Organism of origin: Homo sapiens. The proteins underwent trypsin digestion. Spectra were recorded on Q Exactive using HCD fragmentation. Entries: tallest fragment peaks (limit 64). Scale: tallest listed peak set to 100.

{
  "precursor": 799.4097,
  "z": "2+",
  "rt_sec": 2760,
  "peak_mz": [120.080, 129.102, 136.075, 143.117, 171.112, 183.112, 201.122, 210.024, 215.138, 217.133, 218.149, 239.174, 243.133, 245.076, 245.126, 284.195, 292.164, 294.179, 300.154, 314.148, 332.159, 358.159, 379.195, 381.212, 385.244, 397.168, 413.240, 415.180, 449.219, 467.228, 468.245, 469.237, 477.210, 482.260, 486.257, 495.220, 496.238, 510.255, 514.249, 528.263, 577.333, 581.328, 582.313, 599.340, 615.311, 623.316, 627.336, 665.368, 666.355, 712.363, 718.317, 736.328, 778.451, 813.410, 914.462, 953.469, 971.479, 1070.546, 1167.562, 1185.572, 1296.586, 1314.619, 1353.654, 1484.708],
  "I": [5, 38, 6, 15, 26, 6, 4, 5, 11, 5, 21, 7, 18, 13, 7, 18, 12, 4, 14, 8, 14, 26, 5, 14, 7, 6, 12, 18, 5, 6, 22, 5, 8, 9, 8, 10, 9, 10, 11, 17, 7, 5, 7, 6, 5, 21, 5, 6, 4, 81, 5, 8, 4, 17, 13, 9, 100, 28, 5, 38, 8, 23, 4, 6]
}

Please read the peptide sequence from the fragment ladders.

With a charge of 2+, the precursor at m/z 799.4097 amounts to 1596.805 Da as a neutral molecule.

y ions, from the C-terminus, starting at water plus a proton (19.018):
y2 218.149: +199.131 = tentatively A + K, order unknown
y3 381.212: +163.063 = Y
y4 468.245: +87.033 = S
y5 615.311: +147.066 = F
y6 712.363: +97.052 = P
y7 813.410: +101.047 = T
y8 914.462: +101.052 = T
y9 971.479: +57.017 = G
y10 1070.546: +99.067 = V
y11 1185.572: +115.026 = D
y12 1314.619: +129.047 = E
y14 1484.708: +170.089 = tentatively A + V, or G + L/I, order unknown
Subtract the last y ion from the whole peptide (MH+): 113.10 = L/I

Starting from a proton (1.007), the b series reads from the N-terminus:
b2 171.112: +170.105 = tentatively A + V, or G + L/I, order unknown
b3 284.195: +113.083 = L/I
b4 413.240: +129.045 = E
b5 528.263: +115.023 = D
b6 627.336: +99.073 = V

Across the two ladders, b 171.112 to the complement of y 1484.708: 57.00 = G

The steps fix LGLEDVGTTPFSY<199.131>, where a mass stands for residues that they leave open. Read L as L or I.

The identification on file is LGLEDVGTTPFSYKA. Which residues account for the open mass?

The gap of 199.131 is KA, calculated 199.132.
Its calculated mass is 1596.804 Da, and the precursor gives 1596.805.

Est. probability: 99%
Marked peaks: imm(F) 120.080, imm(Y) 136.075, a2 143.117, b2 171.112, y2-17 201.122, internal LE-28 215.138, internal PF-28 217.133, y2 218.149, internal LE 243.133, internal ED 245.076, internal PF 245.126, b3 284.195, internal YK 292.164, internal GLE 300.154, internal PFS-18 314.148, internal PFS 332.159, internal LED 358.159, internal SYK 379.195, y3 381.212, a4 385.244, b4 413.240, internal GLED 415.180, y8-17^2 449.219, y4 468.245, internal PFSY 495.220, b5-18 510.255, b5 528.263, a6 599.340, y5 615.311, internal PFSYK 623.316, b6 627.336, y6 712.363, y7 813.410, y8 914.462, y9-18 953.469, y9 971.479, y10 1070.546, y11-18 1167.562, y11 1185.572, y12 1314.619, y14 1484.708